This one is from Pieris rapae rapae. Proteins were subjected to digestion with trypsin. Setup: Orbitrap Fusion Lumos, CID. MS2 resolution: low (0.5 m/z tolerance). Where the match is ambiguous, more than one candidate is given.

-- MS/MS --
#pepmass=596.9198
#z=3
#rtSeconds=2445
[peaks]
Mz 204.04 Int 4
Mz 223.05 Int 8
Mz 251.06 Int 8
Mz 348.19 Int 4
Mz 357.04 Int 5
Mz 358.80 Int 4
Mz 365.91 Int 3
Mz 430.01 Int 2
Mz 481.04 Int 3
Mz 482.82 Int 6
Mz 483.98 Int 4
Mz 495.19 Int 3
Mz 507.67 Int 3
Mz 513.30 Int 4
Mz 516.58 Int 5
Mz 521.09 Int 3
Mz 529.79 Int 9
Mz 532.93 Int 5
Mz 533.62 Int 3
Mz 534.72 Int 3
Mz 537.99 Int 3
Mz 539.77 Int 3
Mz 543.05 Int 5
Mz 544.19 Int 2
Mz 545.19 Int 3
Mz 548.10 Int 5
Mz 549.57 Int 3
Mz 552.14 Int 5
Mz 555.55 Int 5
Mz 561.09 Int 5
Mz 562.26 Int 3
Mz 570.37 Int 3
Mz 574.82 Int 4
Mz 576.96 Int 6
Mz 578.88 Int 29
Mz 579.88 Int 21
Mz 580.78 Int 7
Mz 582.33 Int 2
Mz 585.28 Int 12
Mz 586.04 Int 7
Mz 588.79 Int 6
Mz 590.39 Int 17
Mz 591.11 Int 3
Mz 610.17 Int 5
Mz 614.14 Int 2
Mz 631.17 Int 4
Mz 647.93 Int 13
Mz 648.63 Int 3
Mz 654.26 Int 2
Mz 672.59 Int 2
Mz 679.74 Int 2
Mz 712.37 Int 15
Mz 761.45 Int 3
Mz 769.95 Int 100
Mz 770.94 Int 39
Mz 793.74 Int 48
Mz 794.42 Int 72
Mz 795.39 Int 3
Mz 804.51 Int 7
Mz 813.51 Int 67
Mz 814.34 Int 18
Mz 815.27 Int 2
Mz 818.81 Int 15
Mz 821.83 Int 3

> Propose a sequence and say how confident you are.
  YSDEDDRYNNPC(+57.02)IK (confident, 99%)

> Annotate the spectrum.
223.05: a2, 251.06: b2, 495.19: b4, 590.39: y9^2, 610.17: b5, 647.93: y10^2, 712.37: y11^2, 769.95: y12^2, 813.51: y13^2

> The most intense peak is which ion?
The signal at m/z 769.95 corresponds to y12^2, namely the last 12 residues (DEDDRYNNPCIK), charge 2+.

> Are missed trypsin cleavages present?
Yes, 1: after R7.

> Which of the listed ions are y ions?
y9, y10, y11, y12 and y13.